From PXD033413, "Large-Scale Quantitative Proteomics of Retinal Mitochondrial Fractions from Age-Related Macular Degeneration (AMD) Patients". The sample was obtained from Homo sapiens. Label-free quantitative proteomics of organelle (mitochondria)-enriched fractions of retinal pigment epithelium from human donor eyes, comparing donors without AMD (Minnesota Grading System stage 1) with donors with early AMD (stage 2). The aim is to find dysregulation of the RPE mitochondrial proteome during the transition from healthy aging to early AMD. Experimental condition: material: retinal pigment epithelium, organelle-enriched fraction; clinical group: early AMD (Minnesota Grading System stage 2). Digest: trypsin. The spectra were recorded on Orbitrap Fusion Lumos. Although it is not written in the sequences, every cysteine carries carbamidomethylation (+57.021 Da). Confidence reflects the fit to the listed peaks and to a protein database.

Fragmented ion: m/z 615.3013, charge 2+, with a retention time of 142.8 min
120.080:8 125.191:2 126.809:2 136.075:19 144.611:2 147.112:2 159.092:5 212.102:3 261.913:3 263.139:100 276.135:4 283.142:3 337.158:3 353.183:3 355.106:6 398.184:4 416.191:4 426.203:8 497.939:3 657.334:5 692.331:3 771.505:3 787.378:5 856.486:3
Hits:
1. WTQLGAFYPF	moderate, 80%
Interpreted peaks: 120.080 Imm-F, 136.075 Imm-Y, 159.092 Imm-W, 263.139 y2, 276.135 int(GAF), 398.184 b3-18, 416.191 b3, 426.203 y3, 657.334 b6, 787.378 b7-17